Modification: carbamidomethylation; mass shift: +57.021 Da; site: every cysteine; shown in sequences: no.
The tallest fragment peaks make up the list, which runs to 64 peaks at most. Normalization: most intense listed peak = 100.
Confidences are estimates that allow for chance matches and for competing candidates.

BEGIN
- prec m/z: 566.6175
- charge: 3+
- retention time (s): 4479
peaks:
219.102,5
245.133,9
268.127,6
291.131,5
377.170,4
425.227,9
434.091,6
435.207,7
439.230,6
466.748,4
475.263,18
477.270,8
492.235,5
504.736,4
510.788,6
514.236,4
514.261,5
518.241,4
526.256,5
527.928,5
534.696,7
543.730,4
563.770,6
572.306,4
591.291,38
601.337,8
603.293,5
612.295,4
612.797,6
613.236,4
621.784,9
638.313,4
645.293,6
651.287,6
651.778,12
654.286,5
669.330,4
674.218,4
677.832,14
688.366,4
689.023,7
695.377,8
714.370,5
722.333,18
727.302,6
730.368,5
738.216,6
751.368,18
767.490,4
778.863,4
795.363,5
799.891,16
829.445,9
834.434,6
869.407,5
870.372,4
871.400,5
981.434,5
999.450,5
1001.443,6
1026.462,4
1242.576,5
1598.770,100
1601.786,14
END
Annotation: 591.291 [y5] | 722.333 [y6] | 869.407 [y7] | 435.207 [y7++] | 563.770 [y9++] | 677.832 [y11++] | 751.368 [y12++] | 1598.770 [y13] | 799.891 [y13++] | 572.306 [b5] | 829.445 [b7] | 981.434 [y8-NH3] | 603.293 [b10-NH3++] | 601.337 [internal PFLDK]
Best candidate: VPFLDKEFMDVAMR
Reliability: secure, 99%
Modifications: none; Elemental formula: C77H120N18O21S2; Theoretical neutral mass: 1696.8317 Da; Explained intensity: 46%; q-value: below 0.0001; Observed mass: 1696.831 Da

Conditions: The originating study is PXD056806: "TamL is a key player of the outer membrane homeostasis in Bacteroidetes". The sample originates from Flavobacterium johnsoniae. Experimental condition: medium: CYE medium. The sample was digested using trypsin. Measured on timsTOF Pro.